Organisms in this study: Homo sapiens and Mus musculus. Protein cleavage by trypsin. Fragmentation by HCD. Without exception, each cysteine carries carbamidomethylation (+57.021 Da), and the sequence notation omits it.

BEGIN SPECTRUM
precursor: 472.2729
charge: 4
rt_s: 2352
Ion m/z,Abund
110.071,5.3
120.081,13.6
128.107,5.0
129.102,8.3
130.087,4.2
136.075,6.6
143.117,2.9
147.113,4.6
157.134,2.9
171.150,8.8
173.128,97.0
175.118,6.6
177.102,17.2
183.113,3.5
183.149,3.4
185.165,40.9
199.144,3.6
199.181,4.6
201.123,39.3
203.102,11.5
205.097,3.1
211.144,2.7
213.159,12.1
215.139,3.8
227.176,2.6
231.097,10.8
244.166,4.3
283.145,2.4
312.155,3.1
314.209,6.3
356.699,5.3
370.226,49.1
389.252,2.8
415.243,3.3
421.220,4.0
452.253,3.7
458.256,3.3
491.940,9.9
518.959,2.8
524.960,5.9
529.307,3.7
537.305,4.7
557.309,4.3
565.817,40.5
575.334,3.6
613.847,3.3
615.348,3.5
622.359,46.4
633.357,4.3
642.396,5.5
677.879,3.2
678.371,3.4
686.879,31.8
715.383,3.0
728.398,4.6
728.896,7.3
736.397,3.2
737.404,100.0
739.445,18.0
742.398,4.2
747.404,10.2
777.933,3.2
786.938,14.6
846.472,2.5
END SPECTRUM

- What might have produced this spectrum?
  SLLVTELGSSRKPETLR 0.99

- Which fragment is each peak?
  173.128 -> a_2, 175.118 -> y_1, 183.113 -> b_2-H2O, 185.165 -> LV-CO internal, 199.181 -> LL-CO internal, 201.123 -> b_2, 203.102 -> TE-CO internal, 213.159 -> LV internal, 215.139 -> TL internal, 227.176 -> LL internal, 231.097 -> TE internal, 314.209 -> b_3, 389.252 -> y_3, 415.243 -> y_11^3, 458.256 -> y_12^3, 491.940 -> y_13^3, 524.960 -> y_14^3, 537.305 -> y_9^2, 557.309 -> y_10-NH3^2, 565.817 -> y_10^2, 613.847 -> y_11-NH3^2, 615.348 -> y_5, 622.359 -> y_11^2, 677.879 -> y_12-H2O^2, 678.371 -> y_12-NH3^2, 686.879 -> y_12^2, 728.398 -> y_13-H2O^2, 728.896 -> y_13-NH3^2, 737.404 -> y_13^2, 777.933 -> y_14-H2O^2, 786.938 -> y_14^2

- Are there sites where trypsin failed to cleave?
  1: after R11.

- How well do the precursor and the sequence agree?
  theoretical_mz=472.2731; error=-0.4 ppm.